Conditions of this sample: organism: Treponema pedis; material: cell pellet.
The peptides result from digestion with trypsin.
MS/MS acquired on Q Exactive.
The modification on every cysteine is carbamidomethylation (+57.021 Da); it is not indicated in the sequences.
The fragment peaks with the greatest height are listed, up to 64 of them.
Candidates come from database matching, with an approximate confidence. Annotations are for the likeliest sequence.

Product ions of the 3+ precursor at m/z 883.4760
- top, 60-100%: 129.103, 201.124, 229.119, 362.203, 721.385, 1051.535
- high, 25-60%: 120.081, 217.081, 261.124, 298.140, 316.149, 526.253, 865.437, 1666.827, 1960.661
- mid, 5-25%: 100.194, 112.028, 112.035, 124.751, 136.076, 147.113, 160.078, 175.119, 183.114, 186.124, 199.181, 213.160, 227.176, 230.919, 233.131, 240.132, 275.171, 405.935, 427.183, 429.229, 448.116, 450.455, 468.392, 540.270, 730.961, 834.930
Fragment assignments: 147.113 is y1 +K | 275.171 is y3 +GA | 362.203 is y4 +S | 721.385 is y7 +PYV | 865.437 is y9 +GS | 1051.535 is y11 +SV | 1666.827 is y17 | 229.119 is b2 +ID | 129.103 is y1-H2O | 540.270 is b5-H2O | 201.124 is a2 | 199.181 is internal-LL-CO | 213.160 is internal-VL | 217.081 is internal-DT | 227.176 is internal-LL | 261.124 is internal-PY | 298.140 is internal-DTV-H2O | 316.149 is internal-DTV | 136.076 is imm. Y
Rank 1: IDIDTVLLVSDGDKISVGSPYVSGAK
Certainty: strong
Elemental formula: C117H194N28O41
Precursor error: +4.0 ppm
Explained intensity: 70%
Bonds covered: 8 of 25
Source protein: Large ribosomal subunit protein bL21 (rplU, S6A2S2)
Observed mass: 2647.406 Da
Order not shown by the fragments: I1-D2, I3-V9, S10-I15, S16-V17, G18-S19, P20-V22, G24-A25